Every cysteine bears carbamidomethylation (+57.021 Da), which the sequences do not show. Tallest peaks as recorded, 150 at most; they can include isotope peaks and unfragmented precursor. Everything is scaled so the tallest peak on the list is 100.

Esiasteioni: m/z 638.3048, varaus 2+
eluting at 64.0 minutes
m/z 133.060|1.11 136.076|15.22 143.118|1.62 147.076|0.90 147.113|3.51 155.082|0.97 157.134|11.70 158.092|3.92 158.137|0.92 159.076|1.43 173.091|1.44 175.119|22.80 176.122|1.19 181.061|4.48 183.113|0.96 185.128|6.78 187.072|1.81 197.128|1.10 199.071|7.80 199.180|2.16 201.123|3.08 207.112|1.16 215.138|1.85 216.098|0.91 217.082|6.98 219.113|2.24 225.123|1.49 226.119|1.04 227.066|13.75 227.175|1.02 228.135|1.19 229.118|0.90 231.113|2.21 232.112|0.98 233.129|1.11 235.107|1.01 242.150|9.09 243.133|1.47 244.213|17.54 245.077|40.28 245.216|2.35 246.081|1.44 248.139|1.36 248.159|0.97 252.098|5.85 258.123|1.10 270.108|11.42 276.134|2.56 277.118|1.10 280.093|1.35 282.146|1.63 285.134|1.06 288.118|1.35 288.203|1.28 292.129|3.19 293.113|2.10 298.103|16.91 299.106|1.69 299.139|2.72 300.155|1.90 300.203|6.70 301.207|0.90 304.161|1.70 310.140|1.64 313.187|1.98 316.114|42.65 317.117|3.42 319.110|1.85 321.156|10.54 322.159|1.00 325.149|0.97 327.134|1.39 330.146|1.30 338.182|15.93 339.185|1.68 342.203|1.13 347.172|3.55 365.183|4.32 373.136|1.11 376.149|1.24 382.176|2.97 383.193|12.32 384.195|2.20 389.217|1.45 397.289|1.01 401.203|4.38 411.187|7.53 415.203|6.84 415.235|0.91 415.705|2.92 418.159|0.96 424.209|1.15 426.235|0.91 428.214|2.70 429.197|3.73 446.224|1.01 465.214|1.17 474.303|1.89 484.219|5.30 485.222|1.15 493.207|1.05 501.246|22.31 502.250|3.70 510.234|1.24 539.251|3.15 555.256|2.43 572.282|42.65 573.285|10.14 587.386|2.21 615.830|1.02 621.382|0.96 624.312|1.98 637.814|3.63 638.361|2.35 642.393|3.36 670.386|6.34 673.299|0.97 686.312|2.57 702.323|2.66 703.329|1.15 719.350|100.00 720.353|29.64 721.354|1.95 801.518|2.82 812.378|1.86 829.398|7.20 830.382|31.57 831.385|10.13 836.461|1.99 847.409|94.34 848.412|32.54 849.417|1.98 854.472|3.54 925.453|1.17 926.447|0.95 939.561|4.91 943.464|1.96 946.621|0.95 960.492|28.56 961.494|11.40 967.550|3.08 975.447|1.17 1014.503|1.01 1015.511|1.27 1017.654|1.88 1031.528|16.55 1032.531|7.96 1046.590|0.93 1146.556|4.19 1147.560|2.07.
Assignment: EDALQFAYYR - very high
Mods: none
Monoisotopic mass: 1274.5932 Da
Error: +1.5 ppm
Share of listed intensity explained: 79%
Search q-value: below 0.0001
Source protein: Coactosin (EHI_168340, C4M4P4)
Location: 57-66
Neutral mass: 1274.595 Da
Residues whose order the peaks leave open: none
Assigned peaks: 136.08 imm Y, 157.13 internal-AL-28, 158.09 y1-17, 158.14 internal-AL-28 13C, 159.08 internal-DA-28, 175.12 y1, 176.12 y1 13C, 185.13 internal-AL, 187.07 internal-DA, 207.11 internal-AY-28, 217.08 a2, 219.11 internal-FA, 227.07 b2-18, 235.11 internal-AY, 242.15 internal-LQ, 245.08 b2, 246.08 b2 13C, 248.14 internal-QF-28, 276.13 internal-QF, 288.12 a3, 298.10 b3-18, 299.11 b3-18 13C, 299.14 internal-YY-28, 300.16 internal-DAL, 313.19 internal-ALQ, 316.11 b3, 317.12 b3 13C, 321.16 y2-17, 322.16 y2-17 13C, 327.13 internal-YY, 338.18 y2, 339.19 y2 13C, 347.17 internal-QFA, 382.18 internal-FAY, 389.22 internal-LQF, 401.20 a4, 411.19 b4-18, 424.21 y6^2+, 428.21 internal-DALQ, 429.20 b4, 484.22 y3-17, 485.22 y3-17 13C, 501.25 y3, 502.25 y3 13C, 510.23 internal-QFAY, 539.25 b5-18, 555.26 y4-17, 572.28 y4, 573.29 y4 13C, 686.31 b6-18, 702.32 y5-17, 703.33 y5-17 13C, 719.35 y5, 720.35 y5 13C, 721.35 y5 13C2, 830.38 y6-17, 831.39 y6-17 13C, 847.41 y6, 848.41 y6 13C, 849.42 y6 13C2, 943.46 y7-17, 960.49 y7, 961.49 y7 13C, 1014.50 y8-17, 1015.51 y8-17 13C, 1031.53 y8, 1032.53 y8 13C, 1146.56 y9, 1147.56 y9 13C

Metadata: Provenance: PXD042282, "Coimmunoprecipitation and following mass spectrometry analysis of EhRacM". organism=Entamoeba histolytica HM-1:IMSS. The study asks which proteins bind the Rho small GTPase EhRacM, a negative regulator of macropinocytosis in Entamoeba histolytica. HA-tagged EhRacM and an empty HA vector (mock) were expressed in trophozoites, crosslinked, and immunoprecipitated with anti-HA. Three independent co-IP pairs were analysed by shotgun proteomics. Proteins were cut into peptides with trypsin. Measurements were performed with Orbitrap Fusion Lumos as the instrument.